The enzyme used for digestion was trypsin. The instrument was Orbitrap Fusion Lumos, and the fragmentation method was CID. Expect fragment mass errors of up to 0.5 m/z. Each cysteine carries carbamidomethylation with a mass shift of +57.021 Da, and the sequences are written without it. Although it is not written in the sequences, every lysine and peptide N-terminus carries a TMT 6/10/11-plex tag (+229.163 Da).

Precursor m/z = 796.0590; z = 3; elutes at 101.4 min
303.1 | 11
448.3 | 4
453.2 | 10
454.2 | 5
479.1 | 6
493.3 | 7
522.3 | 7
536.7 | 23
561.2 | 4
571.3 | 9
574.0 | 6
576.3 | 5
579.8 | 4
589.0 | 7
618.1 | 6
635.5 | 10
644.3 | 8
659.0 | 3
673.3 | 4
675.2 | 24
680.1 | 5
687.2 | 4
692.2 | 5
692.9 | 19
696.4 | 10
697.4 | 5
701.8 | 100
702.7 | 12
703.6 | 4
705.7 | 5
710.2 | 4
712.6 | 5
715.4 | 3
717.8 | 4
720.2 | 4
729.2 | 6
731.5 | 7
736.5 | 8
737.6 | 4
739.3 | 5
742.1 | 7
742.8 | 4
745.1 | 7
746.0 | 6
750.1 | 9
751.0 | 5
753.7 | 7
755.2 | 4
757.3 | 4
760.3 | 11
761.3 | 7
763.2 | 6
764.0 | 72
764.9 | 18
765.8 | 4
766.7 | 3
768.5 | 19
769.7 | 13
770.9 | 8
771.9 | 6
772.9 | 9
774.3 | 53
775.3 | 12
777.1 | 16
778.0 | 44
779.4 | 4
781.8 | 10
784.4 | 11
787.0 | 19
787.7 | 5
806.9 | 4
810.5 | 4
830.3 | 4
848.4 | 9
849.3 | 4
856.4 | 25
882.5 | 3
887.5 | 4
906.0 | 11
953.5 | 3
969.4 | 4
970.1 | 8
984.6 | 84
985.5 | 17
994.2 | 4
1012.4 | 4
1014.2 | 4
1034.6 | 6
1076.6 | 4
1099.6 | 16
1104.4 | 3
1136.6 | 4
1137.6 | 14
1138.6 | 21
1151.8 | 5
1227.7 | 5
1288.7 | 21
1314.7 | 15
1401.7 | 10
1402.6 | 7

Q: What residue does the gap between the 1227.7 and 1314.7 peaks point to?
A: The residue mass of serine (S) is 87.0, which matches the gap of 87.0.

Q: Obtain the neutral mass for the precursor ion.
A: 2385.155 Da, found by subtracting 1.00728 from the m/z and multiplying the difference by 3.

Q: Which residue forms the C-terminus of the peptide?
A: Arginine, R.

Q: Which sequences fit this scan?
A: DSEVTSHSSQDPLVVQEGSR
How sure: 99%

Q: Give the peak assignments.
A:
448.3 y4
536.7 b8^2 or y15-H2O^3
576.3 y5
635.5 b10-H2O^2
644.3 b10^2
675.2 y6
701.8 b11^2 or y13^2
774.3 y7
775.3 y7 M+1
806.9 b13^2
848.4 b6
849.3 b6 M+1
856.4 b14^2
887.5 y8
906.0 b15^2
970.1 b16^2
984.6 y9
1034.6 b17^2
1099.6 y10
1227.7 y11
1314.7 y12
1401.7 y13

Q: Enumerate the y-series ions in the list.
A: y4, y5, y6, y7, y8, y9, y10, y11, y12 and y13.

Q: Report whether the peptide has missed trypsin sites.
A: It has none.

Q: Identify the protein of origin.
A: Plasma protease C1 inhibitor (Serping1, Q6P734), residues 23 to 42.

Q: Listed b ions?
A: b6, b10, b13, b14, b15, b16 and b17.